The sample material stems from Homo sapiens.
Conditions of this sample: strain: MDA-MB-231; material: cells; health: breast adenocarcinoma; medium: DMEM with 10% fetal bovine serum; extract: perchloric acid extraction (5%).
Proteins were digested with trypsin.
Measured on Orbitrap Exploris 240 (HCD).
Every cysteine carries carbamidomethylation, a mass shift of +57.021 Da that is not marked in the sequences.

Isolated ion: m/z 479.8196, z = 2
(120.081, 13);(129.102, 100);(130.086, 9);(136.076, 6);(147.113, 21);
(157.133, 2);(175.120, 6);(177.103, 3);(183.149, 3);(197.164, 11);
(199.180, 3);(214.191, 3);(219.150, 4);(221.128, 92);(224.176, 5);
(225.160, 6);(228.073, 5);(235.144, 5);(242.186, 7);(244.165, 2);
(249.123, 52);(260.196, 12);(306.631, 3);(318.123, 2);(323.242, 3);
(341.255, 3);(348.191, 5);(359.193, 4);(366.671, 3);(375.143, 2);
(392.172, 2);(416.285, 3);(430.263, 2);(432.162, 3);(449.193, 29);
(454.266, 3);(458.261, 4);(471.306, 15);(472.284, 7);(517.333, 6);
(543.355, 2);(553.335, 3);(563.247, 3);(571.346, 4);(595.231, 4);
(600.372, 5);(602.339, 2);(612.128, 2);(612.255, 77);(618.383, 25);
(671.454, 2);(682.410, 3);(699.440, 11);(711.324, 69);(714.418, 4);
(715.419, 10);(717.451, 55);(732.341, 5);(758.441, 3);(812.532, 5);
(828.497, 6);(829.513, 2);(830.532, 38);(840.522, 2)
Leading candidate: KIVTSLGLK
Posterior probability: 0.99
Mods: none
Elemental formula: C44H83N11O12
Calculated mass: 957.6223 Da
Share of listed intensity explained: 41%
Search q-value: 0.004
From protein: Elongation factor-like GTPase 1 (EFL1, Q7Z2Z2)
Species: Homo sapiens
Neutral mass: 957.625 Da
Order not fixed by the main ion series: S5-G7
Peak assignments: 129.10 [y1-H2O], 130.09 [y1-NH3], 147.11 [y1], 214.19 [a2], 224.18 [b2-H2O], 225.16 [b2-NH3], 242.19 [b2], 260.20 [y2], 323.24 [b3-H2O], 341.26 [b3], 359.19 [internal-TSLG], 471.31 [p-NH3 2+], 517.33 [y5], 600.37 [y6-H2O], 618.38 [y6], 682.41 [b7-NH3], 699.44 [b7], 717.45 [y7], 812.53 [b8], 830.53 [y8]